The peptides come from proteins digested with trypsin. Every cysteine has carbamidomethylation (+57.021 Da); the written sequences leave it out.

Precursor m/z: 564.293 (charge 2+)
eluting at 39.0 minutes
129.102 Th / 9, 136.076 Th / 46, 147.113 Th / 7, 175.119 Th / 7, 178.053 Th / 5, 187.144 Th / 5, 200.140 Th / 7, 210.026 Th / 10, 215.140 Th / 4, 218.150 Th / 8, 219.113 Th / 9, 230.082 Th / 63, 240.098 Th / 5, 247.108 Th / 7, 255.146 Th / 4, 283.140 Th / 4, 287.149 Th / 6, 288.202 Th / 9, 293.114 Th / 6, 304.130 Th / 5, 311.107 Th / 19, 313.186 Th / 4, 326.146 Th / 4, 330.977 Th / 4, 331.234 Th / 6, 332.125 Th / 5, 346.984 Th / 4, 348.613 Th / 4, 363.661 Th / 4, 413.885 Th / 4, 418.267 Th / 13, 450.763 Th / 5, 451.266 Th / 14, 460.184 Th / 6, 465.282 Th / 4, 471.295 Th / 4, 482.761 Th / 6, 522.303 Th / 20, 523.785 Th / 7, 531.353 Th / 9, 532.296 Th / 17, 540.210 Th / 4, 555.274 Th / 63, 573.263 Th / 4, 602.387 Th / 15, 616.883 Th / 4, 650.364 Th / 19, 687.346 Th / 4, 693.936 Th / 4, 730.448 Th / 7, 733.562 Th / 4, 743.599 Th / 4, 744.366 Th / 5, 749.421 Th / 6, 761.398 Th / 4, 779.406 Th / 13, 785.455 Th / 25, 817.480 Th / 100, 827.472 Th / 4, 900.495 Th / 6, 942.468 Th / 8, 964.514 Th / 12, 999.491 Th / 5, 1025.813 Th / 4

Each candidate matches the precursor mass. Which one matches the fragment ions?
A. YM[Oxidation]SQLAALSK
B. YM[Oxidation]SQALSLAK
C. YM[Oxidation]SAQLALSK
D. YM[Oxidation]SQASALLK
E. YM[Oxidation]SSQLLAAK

Best fit: B

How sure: very high, 99%
Peak labels: y1 147.11, y2 218.15, y3 331.23, y4 418.27, y5 531.35, y6 602.39, y7 730.45, y8 817.48, y9 964.51, y9++ 482.76, b2 311.11, y1-H2O 129.10, y2-H2O 200.14, y9-CH4SO++ 450.76, b2-CH4SO 247.11, prec-CH4SO++ 532.30, int QAL 313.19, imm(Y) 136.08